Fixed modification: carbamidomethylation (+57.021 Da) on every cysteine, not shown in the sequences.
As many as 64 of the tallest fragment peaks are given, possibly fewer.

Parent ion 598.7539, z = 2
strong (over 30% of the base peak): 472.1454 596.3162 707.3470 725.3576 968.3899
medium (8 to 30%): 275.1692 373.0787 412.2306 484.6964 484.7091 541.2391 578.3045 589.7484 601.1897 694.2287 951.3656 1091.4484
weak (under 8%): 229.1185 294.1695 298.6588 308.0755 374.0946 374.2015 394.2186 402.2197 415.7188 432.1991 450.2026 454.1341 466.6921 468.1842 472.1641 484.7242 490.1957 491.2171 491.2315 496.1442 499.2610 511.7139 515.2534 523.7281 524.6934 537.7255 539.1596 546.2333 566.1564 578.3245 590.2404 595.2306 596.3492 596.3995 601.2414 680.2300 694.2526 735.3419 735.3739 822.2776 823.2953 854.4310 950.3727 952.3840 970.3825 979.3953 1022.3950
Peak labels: 275.1692 y3 | 412.2306 y4 | 499.2610 y5 | 596.3162 y6 | 298.6588 y6 2+ | 725.3576 y7 | 968.3899 y8 | 484.6964 y8 2+ | 541.2391 y9 2+ | 229.1185 b2 | 472.1454 b3 | 601.1897 b4 | 394.2186 y4-H2O | 578.3045 y6-H2O | 707.3470 y7-H2O | 950.3727 y8-H2O | 951.3656 y8-NH3 | 454.1341 b3-H2O | 680.2300 b5-H2O | 589.7484 precursor-H2O 2+ | 590.2404 precursor-NH3 2+ | 373.0787 Y[+79.9663]E internal
What it could be:
- DLY[+79.9663]EPSHGAK (prob. 0.99)
Calculated monoisotopic mass: 1195.4911 Da; Precursor error: +1.8 ppm; Intensity explained: 72%; Backbone bonds with an ion: 7 of 9; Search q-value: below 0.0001; Protein match: Bifunctional 3'-phosphoadenosine 5'-phosphosulfate synthase 1 (PAPSS1, O43252)

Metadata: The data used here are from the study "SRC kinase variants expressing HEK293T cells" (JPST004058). Material from Homo sapiens was analysed. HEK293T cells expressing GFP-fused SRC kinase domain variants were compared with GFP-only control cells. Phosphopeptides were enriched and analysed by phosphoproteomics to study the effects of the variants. Sample conditions: strain: HEK293T; material: cell lysate; extract: TiO2 phosphopeptide enrichment. The enzyme used for digestion was trypsin.